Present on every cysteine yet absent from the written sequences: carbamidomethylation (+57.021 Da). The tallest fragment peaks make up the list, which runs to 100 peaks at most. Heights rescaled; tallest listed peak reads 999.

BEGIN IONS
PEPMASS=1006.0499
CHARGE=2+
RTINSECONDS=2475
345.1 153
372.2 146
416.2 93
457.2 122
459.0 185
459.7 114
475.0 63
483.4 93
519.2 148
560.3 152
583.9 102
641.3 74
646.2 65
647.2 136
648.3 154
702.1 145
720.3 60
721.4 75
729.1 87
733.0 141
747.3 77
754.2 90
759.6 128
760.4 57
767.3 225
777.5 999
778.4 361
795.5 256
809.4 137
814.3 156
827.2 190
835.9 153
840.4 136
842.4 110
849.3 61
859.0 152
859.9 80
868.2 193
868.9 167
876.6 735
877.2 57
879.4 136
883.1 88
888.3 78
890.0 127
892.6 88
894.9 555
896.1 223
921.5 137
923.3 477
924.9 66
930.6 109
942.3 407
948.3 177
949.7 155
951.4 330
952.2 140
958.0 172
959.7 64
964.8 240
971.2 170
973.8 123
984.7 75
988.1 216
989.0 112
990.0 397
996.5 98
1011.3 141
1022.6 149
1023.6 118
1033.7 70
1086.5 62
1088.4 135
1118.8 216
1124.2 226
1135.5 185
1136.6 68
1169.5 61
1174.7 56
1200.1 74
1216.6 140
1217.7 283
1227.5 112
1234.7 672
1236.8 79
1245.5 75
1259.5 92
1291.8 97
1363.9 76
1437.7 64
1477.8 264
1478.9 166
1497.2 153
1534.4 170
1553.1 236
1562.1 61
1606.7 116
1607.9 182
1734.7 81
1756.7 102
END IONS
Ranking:
1. LYKENFKVIVGCTPQSK [0.99]
Elemental formula: C91H147N23O26S; Calculated monoisotopic mass: 2010.0608 Da; Error: +12.1 ppm; Explained intensity: 36%; Bonds covered: 12 of 16; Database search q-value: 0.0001; Order not fixed by the main ion series: T13-K17
Fragment annotation: 345.1 -> y3-NH3, 560.3 -> y5, 648.3 -> b5, 720.3 -> y6, 777.5 -> y7, 778.4 -> y7 M+1, 795.5 -> b6, 868.2 -> y15++, 876.6 -> y8, 923.3 -> b7, 949.7 -> y16++, 1022.6 -> b8, 1023.6 -> b8 M+1, 1088.4 -> y10, 1216.6 -> y11 or b10-H2O, 1217.7 -> b10-NH3, 1234.7 -> b10, 1291.8 -> b11, 1363.9 -> y12, 1477.8 -> y13, 1478.9 -> y13 M+1, 1606.7 -> y14

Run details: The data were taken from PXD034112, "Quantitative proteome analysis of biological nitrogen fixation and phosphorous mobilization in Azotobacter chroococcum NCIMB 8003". The sample: organism: Azotobacter chroococcum; strain: NCIMB 8003; material: cells. Digestion of the proteins employed trypsin. Spectra from Orbitrap Fusion, fragmentation method CID. Expect fragment mass errors of up to 0.5 m/z.